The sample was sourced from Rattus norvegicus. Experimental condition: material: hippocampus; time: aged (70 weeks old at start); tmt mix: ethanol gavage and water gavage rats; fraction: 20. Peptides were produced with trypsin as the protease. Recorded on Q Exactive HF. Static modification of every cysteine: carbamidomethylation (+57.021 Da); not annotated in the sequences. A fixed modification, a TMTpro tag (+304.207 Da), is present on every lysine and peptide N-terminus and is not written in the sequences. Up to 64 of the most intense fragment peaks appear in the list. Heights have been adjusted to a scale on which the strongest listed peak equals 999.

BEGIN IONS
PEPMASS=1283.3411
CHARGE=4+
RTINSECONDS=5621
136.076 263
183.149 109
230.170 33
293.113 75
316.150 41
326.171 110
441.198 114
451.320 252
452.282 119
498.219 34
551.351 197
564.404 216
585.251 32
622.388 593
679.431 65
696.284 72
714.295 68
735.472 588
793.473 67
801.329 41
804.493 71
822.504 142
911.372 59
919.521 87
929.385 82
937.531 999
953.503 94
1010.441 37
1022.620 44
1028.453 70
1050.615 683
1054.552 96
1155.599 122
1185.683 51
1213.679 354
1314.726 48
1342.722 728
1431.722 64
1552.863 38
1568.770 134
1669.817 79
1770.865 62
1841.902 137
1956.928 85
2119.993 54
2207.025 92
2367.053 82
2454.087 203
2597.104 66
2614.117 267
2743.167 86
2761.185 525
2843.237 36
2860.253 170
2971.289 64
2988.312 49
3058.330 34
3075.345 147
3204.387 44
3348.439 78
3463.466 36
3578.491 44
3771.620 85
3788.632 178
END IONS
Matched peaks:
451.320	y1+ +K
564.404	y2+ +I
679.431	y3+ +D
793.473	y4+ +N
953.503	y5+ +C
1054.552	y6+ +T
1155.599	y7+ +T
1431.722	y9+ +FE
1568.770	y10+ +H
1669.817	y11+ +T
1770.865	y12+ +T
1841.902	y13+ +A
1956.928	y14+ +D
2119.993	y15+ +Y
2207.025	y16+ +S
2367.053	y17+ +C
2454.087	y18+ +S
2614.117	y19+ +C
2761.185	y20+ +F
2860.253	y21+ +V
2988.312	y22+ +Q
3075.345	y23+ +S
3204.387	y24+ +E
3348.439	y26+ +GS
3463.466	y27+ +D
3578.491	y28+ +D
3788.632	y30+ +PI
452.282	b1+ +F
551.351	b2+ +V
622.388	b3+ +A
735.472	b4+ +I
822.504	b5+ +S
937.531	b6+ +D
1050.615	b7+ +L
1213.679	b8+ +Y
1342.722	b9+ +E
1552.863	b11+ +PI
2597.104	y19-NH3+
2743.167	y20-H2O+
2843.237	y21-NH3+
2971.289	y22-NH3+
3058.330	y23-NH3+
3771.620	y30-NH3+
804.493	b5-H2O+
919.521	b6-H2O+
1022.620	a7+
1185.683	a8+
1314.726	a9+
293.113	int(YE)
316.150	int(ISD)
326.171	int(PID)
441.198	int(PIDD)
498.219	int(PIDDG)
585.251	int(PIDDGS)
136.076	imm. Y
Candidates: {"FVAISDLYEPIDDGSESQVFCSCSYDATTHFETTCNDIK": 0.99}
PTMs: only the fixed ones
Monoisotopic mass: 5129.3390 Da
Precursor mass error: -0.7 ppm
Backbone bonds with an ion: 35 of 38
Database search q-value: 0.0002
From protein: Rab GDP dissociation inhibitor alpha (Gdi1, P50398)